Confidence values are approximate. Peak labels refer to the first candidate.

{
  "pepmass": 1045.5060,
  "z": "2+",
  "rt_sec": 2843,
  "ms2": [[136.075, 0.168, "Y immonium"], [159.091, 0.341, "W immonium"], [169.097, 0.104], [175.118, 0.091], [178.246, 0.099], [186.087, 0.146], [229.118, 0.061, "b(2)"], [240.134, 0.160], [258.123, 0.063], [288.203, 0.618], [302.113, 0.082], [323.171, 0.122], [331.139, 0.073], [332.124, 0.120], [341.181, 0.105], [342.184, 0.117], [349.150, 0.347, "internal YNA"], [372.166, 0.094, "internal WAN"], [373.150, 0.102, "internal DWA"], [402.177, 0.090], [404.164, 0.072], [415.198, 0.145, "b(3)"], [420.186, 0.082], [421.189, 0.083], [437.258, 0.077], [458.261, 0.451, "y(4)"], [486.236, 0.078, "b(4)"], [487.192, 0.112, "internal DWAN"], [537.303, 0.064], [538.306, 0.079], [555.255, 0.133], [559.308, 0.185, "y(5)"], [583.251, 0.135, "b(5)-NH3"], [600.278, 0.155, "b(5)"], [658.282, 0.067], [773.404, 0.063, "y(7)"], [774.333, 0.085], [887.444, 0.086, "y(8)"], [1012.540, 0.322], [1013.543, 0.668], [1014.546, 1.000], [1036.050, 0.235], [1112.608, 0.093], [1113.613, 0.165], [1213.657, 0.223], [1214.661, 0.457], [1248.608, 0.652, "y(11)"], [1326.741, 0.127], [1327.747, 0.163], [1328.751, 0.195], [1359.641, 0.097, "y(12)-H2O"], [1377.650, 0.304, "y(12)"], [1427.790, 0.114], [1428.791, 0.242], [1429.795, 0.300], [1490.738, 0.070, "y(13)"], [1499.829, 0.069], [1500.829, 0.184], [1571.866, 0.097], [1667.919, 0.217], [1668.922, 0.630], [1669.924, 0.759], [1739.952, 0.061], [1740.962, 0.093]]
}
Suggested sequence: IDWANIEPTYNAE[Methyl]TPAE[Methyl]K
Estimated probability: 85%
Theoretical neutral mass: 2089.0004 Da
Error: -1.4 ppm
Explained intensity: 28%
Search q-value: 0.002
Measured neutral mass: 2088.997 Da

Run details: Biological source: Prevotella intermedia ATCC 25611 = DSM 20706. Conditions of this sample: strain: ATCC 25611; medium: brain-heart infusion and tryptic soy broth with hemin, vitamin K and cysteine; time: 24 h growth. Enzymatic digestion was performed using trypsin. Acquired on Orbitrap Fusion Lumos with HCD.